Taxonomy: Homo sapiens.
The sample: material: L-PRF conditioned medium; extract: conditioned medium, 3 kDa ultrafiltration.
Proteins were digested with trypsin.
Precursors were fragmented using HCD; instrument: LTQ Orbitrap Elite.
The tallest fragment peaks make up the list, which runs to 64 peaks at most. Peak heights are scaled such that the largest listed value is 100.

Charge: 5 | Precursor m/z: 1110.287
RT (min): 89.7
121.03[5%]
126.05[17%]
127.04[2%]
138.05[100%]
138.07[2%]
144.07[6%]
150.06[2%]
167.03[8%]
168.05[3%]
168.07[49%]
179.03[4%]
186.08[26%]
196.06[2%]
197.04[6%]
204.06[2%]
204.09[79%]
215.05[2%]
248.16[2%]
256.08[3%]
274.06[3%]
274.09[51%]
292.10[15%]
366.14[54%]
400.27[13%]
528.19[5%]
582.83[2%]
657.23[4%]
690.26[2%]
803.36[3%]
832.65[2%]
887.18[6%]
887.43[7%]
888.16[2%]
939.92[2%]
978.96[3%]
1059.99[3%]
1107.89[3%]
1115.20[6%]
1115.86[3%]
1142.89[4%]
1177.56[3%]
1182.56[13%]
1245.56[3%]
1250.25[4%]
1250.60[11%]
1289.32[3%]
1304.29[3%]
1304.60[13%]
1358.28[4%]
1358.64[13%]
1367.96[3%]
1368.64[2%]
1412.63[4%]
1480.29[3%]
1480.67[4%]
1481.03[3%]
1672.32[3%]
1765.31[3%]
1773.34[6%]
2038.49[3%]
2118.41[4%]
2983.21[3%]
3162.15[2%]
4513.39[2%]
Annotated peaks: none made
Putative peptide: no confident match
Precursor neutral mass: 5546.399 Da